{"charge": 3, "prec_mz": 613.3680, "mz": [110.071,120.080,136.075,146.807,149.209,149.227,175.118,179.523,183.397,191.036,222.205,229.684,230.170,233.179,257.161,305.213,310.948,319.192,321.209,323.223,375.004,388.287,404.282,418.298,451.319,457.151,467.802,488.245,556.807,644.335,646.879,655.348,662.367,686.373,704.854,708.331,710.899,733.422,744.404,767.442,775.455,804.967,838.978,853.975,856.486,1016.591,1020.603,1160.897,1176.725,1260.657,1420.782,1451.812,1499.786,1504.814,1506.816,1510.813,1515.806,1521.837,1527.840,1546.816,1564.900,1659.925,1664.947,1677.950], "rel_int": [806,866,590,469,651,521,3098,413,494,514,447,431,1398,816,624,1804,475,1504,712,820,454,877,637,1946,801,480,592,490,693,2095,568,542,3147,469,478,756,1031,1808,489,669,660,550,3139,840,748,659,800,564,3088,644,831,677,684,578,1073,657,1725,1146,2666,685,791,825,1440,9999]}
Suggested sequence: [TMTpro]-IEDLEK[TMTpro]EVVR
Chance of being right: 0.99
Theoretical neutral mass: 1837.0806 Da | Error: +0.8 ppm | Bond coverage: 7 of 9 | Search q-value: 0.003
Peak labels:
mz,ion
662.37,b3
175.12,y1
1176.73,y7
418.30,b1
733.42,b7(2+)
305.21,intact tag
710.90,y9(2+)
1420.78,y9
1564.90,b8
775.46,b4
257.16,y2-NH3
467.80,y5(2+)

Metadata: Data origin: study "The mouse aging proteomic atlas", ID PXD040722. Organism of origin: Mus musculus. Conditions of this sample: strain: C57BL/6J; genotype: wild type; mixed in run: ages 6, 15, 24 and 30 months. Peptides were produced with trypsin as the protease. Note that the instrument was Orbitrap Fusion Lumos.